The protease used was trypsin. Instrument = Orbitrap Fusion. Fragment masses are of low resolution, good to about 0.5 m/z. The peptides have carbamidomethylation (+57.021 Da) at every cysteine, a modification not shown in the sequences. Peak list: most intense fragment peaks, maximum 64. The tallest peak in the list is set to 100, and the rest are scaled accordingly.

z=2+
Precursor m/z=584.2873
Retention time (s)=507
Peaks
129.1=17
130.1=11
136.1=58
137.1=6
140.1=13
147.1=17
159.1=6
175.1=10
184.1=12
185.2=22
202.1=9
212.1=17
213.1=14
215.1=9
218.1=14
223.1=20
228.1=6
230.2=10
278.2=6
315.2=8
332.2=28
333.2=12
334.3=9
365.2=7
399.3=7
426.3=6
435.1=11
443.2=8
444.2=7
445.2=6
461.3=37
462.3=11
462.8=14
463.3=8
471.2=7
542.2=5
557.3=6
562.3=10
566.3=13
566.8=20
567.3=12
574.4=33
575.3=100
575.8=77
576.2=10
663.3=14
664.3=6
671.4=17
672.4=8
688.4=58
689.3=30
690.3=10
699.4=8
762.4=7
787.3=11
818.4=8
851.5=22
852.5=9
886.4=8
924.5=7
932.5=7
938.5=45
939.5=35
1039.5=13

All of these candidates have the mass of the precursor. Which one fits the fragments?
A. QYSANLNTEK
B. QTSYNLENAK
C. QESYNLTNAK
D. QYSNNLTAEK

Best fit: B
b and y ion matches: 2 for A, 11 for B, 4 for C and 2 for D.

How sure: 99%
Peaks accounted for:
y1-H2O 129.1
Imm-Y 136.1
y1 147.1
a2 202.1
b2-H2O 212.1
y2 218.1
b2 230.2
y3-NH3 315.2
y3 332.2
y7 2+ 426.3
y4-H2O 443.2
y4 461.3
y5-NH3 557.3
a5 566.3
y5 574.4
p-H2O 2+ 575.3
y6-NH3 671.4
y6-NH3 isotope 672.4
y6 688.4
b7-H2O 818.4
y7 851.5
y7 isotope 852.5
b8-H2O 932.5
y8 938.5
y8 isotope 939.5
y9 1039.5